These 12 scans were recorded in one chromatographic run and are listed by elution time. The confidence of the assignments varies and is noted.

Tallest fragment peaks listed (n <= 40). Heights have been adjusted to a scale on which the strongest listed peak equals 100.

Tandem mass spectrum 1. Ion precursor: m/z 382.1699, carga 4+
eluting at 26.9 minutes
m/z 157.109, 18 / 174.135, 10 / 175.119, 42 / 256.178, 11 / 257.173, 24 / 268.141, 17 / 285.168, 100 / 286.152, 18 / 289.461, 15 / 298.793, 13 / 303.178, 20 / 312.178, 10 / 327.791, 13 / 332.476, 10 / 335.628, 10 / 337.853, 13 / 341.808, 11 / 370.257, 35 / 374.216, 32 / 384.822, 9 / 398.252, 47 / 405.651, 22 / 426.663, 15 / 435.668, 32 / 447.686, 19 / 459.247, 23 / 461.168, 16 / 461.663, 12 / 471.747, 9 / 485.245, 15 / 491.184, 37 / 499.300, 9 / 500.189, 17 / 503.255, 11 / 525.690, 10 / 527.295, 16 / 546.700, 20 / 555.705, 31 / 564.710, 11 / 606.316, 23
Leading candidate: RQLEEAEEEAQR plus a calcium ion in place of two protons (+37.947 Da), site not determined (prob. 90%)
Interpreted peaks: 157.109 (y1-H2O), 175.119 (y1), 257.173 (a2), 268.141 (b2-NH3), 285.168 (b2), 286.152 (y2-NH3), 303.178 (y2), 335.628 (y5++), 370.257 (a3), 374.216 (y3), 398.252 (b3), 426.663 (y7-H2O++), 435.668 (y7++), 485.245 (y4-H2O), 491.184 (y8-H2O++), 499.300 (a4), 500.189 (y8++), 503.255 (y4), 527.295 (b4), 555.705 (y9-H2O++), 564.710 (y9++)

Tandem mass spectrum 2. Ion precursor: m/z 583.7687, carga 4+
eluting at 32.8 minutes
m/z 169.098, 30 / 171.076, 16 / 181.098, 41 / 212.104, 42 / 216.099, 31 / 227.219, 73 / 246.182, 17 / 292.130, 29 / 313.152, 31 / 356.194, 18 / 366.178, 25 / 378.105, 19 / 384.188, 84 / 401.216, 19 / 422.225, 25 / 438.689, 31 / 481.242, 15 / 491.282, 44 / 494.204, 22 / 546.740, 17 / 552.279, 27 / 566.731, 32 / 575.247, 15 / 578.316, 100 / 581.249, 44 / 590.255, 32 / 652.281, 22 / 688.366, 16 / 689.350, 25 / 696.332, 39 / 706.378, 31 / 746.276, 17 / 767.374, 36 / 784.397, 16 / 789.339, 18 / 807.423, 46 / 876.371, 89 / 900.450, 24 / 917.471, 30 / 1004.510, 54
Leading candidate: APNTPASGANGDGSMS(-18.01)QTQSGSTVK (prob. 45%); APNTPASGANGD(-18.01)GSMSQTQSGSTVK (prob. 15%); APNTPASGANGDGSMSQT(-18.01)QSGSTVK (prob. 10%); APNTPASGANGDGS(-18.01)MSQTQSGSTVK (prob. 5%); something unlisted (prob. 25%)
Localization is not certain.
Interpreted peaks (best match): 169.098 (b2), 212.104 (internal PN), 216.099 (internal NT), 246.182 (y2), 313.152 (internal PNT), 356.194 (a4), 366.178 (b4-H2O), 384.188 (b4), 481.242 (b5), 491.282 (y5), 552.279 (b6), 578.316 (y6), 688.366 (y7-H2O), 689.350 (y7-NH3), 696.332 (b8), 706.378 (y7), 767.374 (b9), 807.423 (y8), 917.471 (y9-H2O), 1004.510 (y10)

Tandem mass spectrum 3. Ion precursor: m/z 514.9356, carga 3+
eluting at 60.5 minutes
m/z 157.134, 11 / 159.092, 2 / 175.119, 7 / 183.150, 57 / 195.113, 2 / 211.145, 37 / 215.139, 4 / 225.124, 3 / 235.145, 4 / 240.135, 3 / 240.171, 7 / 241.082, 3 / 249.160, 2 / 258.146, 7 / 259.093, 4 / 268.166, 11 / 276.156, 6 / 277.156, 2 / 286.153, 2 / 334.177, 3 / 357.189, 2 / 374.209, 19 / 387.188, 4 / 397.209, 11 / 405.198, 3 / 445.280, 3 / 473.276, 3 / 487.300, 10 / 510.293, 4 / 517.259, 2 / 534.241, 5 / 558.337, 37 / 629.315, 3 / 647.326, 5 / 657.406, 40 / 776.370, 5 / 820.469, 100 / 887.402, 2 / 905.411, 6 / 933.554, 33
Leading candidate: (+26.02)-LQELKEELEEEK (prob. 90%)
Interpreted peaks: 240.171 (a2), 258.146 (y2-H2O), 268.166 (b2), 276.156 (y2), 387.188 (y3-H2O), 397.209 (b3), 405.198 (y3), 510.293 (b4), 517.259 (y8++), 534.241 (y4), 629.315 (y5-H2O), 647.326 (y5), 776.370 (y6), 887.402 (y7-H2O), 905.411 (y7)

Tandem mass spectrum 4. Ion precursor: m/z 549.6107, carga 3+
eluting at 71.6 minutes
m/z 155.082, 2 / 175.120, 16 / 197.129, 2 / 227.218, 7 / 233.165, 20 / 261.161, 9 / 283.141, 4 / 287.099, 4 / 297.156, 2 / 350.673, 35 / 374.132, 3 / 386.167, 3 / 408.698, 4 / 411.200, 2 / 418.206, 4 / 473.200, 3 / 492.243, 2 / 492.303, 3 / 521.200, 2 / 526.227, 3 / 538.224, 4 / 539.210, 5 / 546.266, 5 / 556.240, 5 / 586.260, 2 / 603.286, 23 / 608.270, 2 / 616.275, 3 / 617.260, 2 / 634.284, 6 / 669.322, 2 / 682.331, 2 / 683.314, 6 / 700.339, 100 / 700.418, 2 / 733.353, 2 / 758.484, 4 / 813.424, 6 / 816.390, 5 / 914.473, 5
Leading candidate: FLSN(+0.98)GNVTIPGQQDR (prob. 75%); FLSNGN(+0.98)VTIPGQQDR (prob. 15%)
Localization is not certain.
Interpreted peaks (best match): 155.082 (internal PG), 175.120 (y1), 233.165 (a2), 261.161 (b2), 283.141 (internal PGQ), 287.099 (internal N(+0.98)GN), 350.673 (y6++), 374.132 (internal SN(+0.98)GN), 386.167 (internal N(+0.98)GNV), 411.200 (internal PGQQ), 418.206 (y3), 526.227 (internal PGQQD), 546.266 (y4), 586.260 (y5-NH3), 603.286 (y5), 616.275 (b6-H2O), 617.260 (b6-NH3), 634.284 (b6), 682.331 (y6-H2O), 683.314 (y6-NH3), 700.339 (y6), 733.353 (b7), 813.424 (y7), 816.390 (b8-H2O), 914.473 (y8)

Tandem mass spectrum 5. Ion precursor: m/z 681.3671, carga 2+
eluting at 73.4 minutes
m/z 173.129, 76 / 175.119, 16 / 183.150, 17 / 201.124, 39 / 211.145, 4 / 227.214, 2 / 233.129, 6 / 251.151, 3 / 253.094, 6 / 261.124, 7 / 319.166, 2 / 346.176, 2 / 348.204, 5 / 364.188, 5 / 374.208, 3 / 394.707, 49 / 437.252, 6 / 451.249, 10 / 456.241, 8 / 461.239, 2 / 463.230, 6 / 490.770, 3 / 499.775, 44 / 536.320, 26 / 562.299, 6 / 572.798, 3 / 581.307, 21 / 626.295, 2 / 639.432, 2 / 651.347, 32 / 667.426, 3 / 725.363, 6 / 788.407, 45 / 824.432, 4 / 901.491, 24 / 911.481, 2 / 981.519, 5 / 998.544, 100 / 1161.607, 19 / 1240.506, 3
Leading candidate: SIYPLHDVYVR (prob. 99%)
Interpreted peaks: 173.129 (a2), 175.119 (y1), 183.150 (internal PL-CO), 201.124 (b2), 211.145 (internal PL), 233.129 (internal YP-CO), 251.151 (internal LH), 253.094 (internal HD), 261.124 (internal YP), 346.176 (b3-H2O), 348.204 (internal PLH), 364.188 (b3), 374.208 (internal IYP), 394.707 (y6++), 437.252 (y3), 451.249 (y7++), 461.239 (b4), 463.230 (internal PLHD), 490.770 (y8-H2O++), 499.775 (y8++), 536.320 (y4), 562.299 (internal PLHDV), 572.798 (y9-NH3++), 581.307 (y9++), 651.347 (y5), 725.363 (internal PLHDVY), 788.407 (y6), 901.491 (y7), 981.519 (y8-NH3), 998.544 (y8), 1161.607 (y9)

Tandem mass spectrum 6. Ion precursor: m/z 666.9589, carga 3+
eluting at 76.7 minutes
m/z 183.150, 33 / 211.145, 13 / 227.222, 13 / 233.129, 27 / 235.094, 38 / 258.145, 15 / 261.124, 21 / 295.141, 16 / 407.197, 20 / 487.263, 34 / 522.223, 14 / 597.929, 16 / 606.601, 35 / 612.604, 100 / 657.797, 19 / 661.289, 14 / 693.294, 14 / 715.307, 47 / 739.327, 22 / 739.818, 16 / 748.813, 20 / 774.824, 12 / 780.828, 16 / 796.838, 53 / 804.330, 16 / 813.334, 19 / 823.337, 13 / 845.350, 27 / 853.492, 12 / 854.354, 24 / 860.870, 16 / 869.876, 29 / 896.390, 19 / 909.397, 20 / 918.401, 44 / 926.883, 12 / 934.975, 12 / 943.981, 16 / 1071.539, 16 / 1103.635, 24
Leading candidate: YPIEHGIITNWDDMEK, carrying a calcium ion in place of two protons (+37.947 Da) at an undetermined site (prob. 40%); something unlisted (prob. 60%)
Interpreted peaks: 183.150 (internal PI-CO), 211.145 (internal PI), 233.129 (a2), 258.145 (y2-H2O), 261.124 (b2), 407.197 (y3), 522.223 (y4), 612.604 (y15+++), 661.289 (precursor-NH3+++), 739.327 (b12++), 748.813 (y12++), 796.838 (b13++), 804.330 (y13-H2O++), 813.334 (y13++), 860.870 (y14-H2O++), 869.876 (y14++), 909.397 (y15-H2O++), 918.401 (y15++), 926.883 (b15++)

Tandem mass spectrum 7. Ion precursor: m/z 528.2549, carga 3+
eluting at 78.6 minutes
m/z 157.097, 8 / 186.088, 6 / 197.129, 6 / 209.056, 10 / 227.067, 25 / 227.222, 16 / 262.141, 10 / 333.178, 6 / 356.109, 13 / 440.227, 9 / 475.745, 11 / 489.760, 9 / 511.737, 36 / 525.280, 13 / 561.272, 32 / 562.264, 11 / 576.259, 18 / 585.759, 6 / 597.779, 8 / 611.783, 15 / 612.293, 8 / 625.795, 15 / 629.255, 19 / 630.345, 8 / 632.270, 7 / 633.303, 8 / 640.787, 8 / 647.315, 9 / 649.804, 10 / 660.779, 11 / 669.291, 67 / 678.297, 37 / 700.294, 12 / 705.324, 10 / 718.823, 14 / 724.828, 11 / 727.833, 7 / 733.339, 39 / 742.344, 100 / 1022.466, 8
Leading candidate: no peptide assigned

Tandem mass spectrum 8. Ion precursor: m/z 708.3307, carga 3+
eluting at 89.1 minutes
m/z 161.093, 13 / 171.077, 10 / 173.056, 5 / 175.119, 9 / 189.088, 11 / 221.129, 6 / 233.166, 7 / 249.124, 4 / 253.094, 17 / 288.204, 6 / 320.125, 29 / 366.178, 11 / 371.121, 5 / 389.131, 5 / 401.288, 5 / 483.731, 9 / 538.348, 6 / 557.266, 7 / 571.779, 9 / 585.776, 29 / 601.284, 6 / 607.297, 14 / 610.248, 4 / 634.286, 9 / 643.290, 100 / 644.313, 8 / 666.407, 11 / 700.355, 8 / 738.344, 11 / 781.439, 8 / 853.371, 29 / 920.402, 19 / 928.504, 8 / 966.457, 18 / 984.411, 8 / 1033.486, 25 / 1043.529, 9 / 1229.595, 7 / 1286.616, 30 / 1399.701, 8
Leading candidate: STN(+0.98)GDTFLGGEDFDQHLLR (prob. 90%)
Interpreted peaks: 161.093 (a2), 171.077 (b2-H2O), 175.119 (y1), 189.088 (b2), 288.204 (y2), 389.131 (internal TN(+0.98)GD), 401.288 (y3), 538.348 (y4), 607.297 (y16+++), 666.407 (y5), 700.355 (y12++), 781.439 (y6), 928.504 (y7), 1043.529 (y8), 1229.595 (y10), 1286.616 (y11), 1399.701 (y12)

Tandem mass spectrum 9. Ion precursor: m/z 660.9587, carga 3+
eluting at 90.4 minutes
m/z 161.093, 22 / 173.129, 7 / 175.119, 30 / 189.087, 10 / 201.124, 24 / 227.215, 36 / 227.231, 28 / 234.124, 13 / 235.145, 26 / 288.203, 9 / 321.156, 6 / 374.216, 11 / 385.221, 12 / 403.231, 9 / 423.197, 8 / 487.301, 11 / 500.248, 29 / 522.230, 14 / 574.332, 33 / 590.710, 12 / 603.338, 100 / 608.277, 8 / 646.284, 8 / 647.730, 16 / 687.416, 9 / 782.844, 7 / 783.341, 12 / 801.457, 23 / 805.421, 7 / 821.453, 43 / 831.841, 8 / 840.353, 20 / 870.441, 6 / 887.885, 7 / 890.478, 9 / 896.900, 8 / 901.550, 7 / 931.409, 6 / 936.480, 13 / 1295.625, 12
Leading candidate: TSIDAYDNFDNISLAQR + a calcium ion in place of two protons (+37.947 Da) (site open) (prob. 90%)
Interpreted peaks: 161.093 (a2), 175.119 (y1), 189.087 (b2), 374.216 (y3), 487.301 (y4), 574.332 (y5), 608.277 (y10++), 687.416 (y6), 782.844 (y13++), 783.341 (y13++ isotope), 801.457 (y7), 831.841 (y14-NH3++), 840.353 (y14++), 887.885 (y15-H2O++), 896.900 (y15++), 931.409 (y16-H2O++)

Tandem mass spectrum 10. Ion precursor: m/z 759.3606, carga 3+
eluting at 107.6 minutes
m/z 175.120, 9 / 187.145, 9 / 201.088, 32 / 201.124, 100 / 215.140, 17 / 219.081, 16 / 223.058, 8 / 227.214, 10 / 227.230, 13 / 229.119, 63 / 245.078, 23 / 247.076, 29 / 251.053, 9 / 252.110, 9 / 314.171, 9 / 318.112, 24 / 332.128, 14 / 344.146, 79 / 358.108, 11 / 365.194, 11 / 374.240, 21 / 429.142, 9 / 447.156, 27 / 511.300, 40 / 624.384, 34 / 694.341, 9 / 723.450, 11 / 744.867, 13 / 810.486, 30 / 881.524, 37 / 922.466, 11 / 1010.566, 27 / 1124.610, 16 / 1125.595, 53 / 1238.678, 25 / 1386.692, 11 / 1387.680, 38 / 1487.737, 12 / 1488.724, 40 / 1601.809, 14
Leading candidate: VEDMAELTC[+45.9877]LN[+0.9840]EASVLHNLK (prob. 90%)
Interpreted peaks: 187.145 (internal LT-CO), 201.088 (internal AE), 201.124 (a2), 215.140 (internal LT), 219.081 (internal DM-CO), 223.058 (internal TC[+45.9877]-CO), 229.119 (b2), 245.078 (internal ED), 247.076 (internal DM), 251.053 (internal TC[+45.9877]), 252.110 (internal HN), 314.171 (internal AEL), 318.112 (internal DMA), 332.128 (internal MAE), 344.146 (b3), 365.194 (internal LHN), 374.240 (y3), 447.156 (internal EDMA), 511.300 (y4), 624.384 (y5), 694.341 (y12++), 723.450 (y6), 744.867 (y13++), 810.486 (y7), 881.524 (y8), 1010.566 (y9), 1125.595 (y10), 1238.678 (y11), 1387.680 (y12), 1488.724 (y13), 1601.809 (y14)

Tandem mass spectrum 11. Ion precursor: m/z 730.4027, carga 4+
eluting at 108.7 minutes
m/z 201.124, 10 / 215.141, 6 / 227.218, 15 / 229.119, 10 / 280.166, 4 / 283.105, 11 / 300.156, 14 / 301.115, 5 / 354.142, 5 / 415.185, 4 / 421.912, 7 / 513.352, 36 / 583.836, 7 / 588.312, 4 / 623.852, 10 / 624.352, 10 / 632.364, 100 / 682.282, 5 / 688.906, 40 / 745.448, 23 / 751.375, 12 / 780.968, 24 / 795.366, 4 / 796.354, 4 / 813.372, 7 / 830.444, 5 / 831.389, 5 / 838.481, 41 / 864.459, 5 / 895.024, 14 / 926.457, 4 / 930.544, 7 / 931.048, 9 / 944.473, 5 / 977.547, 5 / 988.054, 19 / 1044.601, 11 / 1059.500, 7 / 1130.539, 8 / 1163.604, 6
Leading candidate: EGNASGTTLLDALDAILPPSRPTDKPLR (prob. 90%)
Interpreted peaks: 201.124 (internal LD-CO), 215.141 (internal TL), 229.119 (internal LD), 283.105 (b3-H2O), 300.156 (internal LDA), 301.115 (b3), 354.142 (b4-H2O), 415.185 (internal DALD), 421.912 (y11+++), 513.352 (y4), 583.836 (y10++), 623.852 (y11-NH3++), 624.352 (y11-NH3++ isotope), 632.364 (y11++), 688.906 (y12++), 745.448 (y13++), 780.968 (y14++), 813.372 (b9-H2O), 831.389 (b9), 838.481 (y15++), 895.024 (y16++), 926.457 (b10-H2O), 930.544 (y17++), 931.048 (y17++ isotope), 944.473 (b10), 988.054 (y18++), 1044.601 (y19++), 1059.500 (b11), 1130.539 (b12)

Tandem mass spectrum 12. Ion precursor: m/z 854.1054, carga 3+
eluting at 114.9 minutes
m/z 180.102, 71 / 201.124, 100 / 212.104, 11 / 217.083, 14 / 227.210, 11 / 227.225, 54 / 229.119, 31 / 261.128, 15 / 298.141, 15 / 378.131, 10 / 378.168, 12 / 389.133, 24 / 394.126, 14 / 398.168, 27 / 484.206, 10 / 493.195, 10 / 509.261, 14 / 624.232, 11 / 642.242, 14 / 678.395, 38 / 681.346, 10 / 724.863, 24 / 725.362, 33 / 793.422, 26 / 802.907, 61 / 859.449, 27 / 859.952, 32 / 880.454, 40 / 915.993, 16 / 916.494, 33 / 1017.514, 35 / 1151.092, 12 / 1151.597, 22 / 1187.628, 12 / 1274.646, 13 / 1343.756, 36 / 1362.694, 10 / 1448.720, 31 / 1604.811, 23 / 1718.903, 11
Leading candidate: DISEGDLLLGVSSSGIHSN(+0.98)GFSLVR (prob. 99%)
Interpreted peaks: 201.124 (a2), 217.083 (internal SE), 229.119 (b2), 298.141 (b3-H2O), 389.133 (internal SEGD), 484.206 (b5-H2O), 509.261 (y9++), 678.395 (y6), 681.346 (y13++), 724.863 (y14++), 725.362 (y14++ isotope), 793.422 (y7), 802.907 (y16++), 859.449 (y17++), 859.952 (y17++ isotope), 880.454 (y8), 915.993 (y18++), 916.494 (y18++ isotope), 1017.514 (y9), 1187.628 (y11), 1274.646 (y12), 1448.720 (y14), 1604.811 (y16)

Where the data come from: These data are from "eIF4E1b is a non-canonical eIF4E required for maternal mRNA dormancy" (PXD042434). Species sampled: Danio rerio. The study asks how the germline-specific cap-binding protein eIF4E1b stores and represses maternal mRNAs in zebrafish. Interaction partners were identified by anti-GFP immunoprecipitation with mass spectrometry from oocytes and embryos expressing GFP-tagged eIF4E1b or eIF4E1c, with wild-type lysates as bead controls. TMT proteomics of embryo stages and proteomics of mutant gonads were also performed. The digesting enzyme was trypsin. Fragment ions were generated by HCD.